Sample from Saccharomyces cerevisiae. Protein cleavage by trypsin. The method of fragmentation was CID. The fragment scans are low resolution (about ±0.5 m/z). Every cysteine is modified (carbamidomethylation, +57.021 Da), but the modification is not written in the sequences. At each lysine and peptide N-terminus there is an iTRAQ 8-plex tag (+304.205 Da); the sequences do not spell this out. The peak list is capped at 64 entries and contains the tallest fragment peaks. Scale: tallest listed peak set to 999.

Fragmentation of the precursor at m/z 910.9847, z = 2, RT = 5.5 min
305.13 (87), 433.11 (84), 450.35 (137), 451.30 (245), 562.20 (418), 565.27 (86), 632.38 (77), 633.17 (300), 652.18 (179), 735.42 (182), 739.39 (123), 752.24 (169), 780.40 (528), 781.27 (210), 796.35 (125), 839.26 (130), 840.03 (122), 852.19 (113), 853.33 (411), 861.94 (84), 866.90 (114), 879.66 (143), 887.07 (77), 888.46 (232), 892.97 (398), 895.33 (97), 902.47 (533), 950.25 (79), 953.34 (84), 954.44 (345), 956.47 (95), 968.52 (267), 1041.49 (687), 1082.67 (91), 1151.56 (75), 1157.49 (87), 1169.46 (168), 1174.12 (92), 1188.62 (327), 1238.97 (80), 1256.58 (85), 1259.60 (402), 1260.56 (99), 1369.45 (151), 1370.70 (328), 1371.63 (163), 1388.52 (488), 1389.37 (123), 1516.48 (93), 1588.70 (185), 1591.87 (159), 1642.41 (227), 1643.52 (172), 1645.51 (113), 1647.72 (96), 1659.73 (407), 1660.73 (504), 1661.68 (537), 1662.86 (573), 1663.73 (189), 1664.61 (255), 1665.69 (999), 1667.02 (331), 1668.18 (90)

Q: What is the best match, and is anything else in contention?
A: {"QEAFSTNSSNK": "99%"}

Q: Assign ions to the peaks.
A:
1041.49  y7
780.40  b4
1388.52  y10
562.20  b2
853.33  y5
1259.60  y9
954.44  y6
1370.70  b10
1188.62  y8
633.17  b3
968.52  b6
451.30  y1
781.27  b4 iso1
652.18  y3
752.24  a4
1169.46  b8
1371.63  b10 iso1
739.39  y4
1389.37  y10 iso1
1260.56  y9 iso1
1082.67  b7
565.27  y2
1256.58  b9
433.11  b1
950.25  b6-H2O
1151.56  b8-H2O

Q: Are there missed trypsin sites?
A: The peptide contains none.

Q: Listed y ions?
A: y1, y2, y3, y4, y5, y6, y7, y8, y9 and y10.